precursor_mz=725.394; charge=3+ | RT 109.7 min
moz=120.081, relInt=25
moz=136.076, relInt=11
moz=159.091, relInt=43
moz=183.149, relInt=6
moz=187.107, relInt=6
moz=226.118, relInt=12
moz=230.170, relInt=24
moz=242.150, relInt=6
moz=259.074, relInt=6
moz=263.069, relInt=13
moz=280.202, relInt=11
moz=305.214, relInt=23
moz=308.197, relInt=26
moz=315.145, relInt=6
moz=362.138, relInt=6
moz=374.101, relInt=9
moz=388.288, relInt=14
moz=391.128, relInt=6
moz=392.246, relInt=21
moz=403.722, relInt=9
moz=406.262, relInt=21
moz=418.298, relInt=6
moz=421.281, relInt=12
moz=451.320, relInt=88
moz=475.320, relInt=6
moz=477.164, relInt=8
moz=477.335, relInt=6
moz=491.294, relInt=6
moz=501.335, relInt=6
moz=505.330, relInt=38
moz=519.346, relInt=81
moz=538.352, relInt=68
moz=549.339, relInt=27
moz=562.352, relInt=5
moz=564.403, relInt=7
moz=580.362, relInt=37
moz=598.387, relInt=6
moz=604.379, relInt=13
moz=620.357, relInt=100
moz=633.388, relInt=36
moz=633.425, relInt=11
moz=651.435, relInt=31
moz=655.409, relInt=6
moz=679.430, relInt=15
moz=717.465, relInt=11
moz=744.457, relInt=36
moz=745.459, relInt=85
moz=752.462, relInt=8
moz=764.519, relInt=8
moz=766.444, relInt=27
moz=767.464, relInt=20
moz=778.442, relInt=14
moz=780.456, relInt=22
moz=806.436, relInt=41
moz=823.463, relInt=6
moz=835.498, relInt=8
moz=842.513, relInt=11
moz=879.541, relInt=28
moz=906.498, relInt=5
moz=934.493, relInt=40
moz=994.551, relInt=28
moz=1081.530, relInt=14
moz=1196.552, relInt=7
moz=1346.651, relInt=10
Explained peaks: 159.09: W immonium, 263.07: internal-M(ox)D, 305.21: cleaved tag, 315.15: internal-WQ, 362.14: internal-M(ox)DV, 391.13: internal-QM(ox)D, 392.25: b1, 451.32: y1, 477.16: internal-M(ox)DVD, 477.34: a2, 505.33: b2, 538.35: y2, 620.36: b3, 633.43: y3-H2O, 651.44: y3, 764.52: y4, 778.44: a4, 806.44: b4, 879.54: y5, 906.50: a5, 934.49: b5, 1081.53: b6, 1196.55: b7, 1346.65: b9-CH4SO
Putative peptide: (tmtpro)-SLDWQM(ox)DVDLLSK(tmtpro)
Confidence: 0.99
Modifications: a TMTpro tag on the N-terminus, oxidation on M6 and a TMTpro tag on K13; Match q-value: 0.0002; Protein: 26S proteasome non-ATPase regulatory subunit 6 (Psmd6, Q99JI4); Location: 60-72; Neutral mass: 2173.160 Da; Order not shown by the fragments: none

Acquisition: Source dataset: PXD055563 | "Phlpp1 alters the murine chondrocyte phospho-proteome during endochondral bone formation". This one is from Mus musculus. Recorded for this sample: material: chondrocytes; extract: total protein (unenriched); fraction: 04. Enzyme: trypsin. Acquired on Orbitrap Fusion Lumos.